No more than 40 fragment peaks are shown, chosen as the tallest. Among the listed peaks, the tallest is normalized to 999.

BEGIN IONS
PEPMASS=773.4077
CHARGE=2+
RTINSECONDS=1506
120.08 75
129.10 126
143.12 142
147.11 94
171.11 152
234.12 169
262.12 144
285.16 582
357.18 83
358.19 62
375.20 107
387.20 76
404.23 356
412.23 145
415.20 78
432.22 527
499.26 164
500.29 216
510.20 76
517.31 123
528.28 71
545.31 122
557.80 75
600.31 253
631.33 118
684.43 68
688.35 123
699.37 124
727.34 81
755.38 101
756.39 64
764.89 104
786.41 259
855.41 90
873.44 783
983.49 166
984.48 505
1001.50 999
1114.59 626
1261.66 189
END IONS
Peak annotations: 147.11 y1+ +K, 412.23 y3+ +HQ, 499.26 y4+ +S, 600.31 y5+ +T, 699.37 y6+ +V, 786.41 y7+ +S, 873.44 y8+ +S, 1001.50 y9+ +Q, 1114.59 y10+ +I, 557.80 y10++, 1261.66 y11+ +F, 631.33 y11++, 688.35 y12++ +N, 171.11 b2+ +GL, 285.16 b3+ +N, 432.22 b4+ +F, 545.31 b5+ +I, 129.10 y1-H2O+, 983.49 y9-H2O+, 984.48 y9-NH3+, 415.20 b4-NH3+, 528.28 b5-NH3+, 143.12 a2+, 404.23 a4+, 517.31 a5+, 764.89 precursor-NH3++, 234.12 internal NF-CO, 262.12 internal NF, 375.20 internal LNF, 120.08 immonium F
Sequence: GLNFIQSSVTSHQK
How sure: near certain
Next best: nothing close
Molecular formula: C67H108N20O22 | Calculated monoisotopic mass: 1544.7947 Da | Matched intensity: 89% | Measured neutral mass: 1544.801 Da | Residues whose order the peaks leave open: G1-L2, H12-Q13

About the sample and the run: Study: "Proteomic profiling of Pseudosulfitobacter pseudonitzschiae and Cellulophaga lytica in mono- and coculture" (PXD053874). Species listed for the study: Cellulophaga lytica and Pseudosulfitobacter pseudonitzschiae. The sample: material: cells from agar colonies; medium: RMAR agar (1.2% agar). Peptides were generated by digestion with trypsin. The measurements used Orbitrap Exploris 480 as the mass spectrometer and HCD for fragmentation.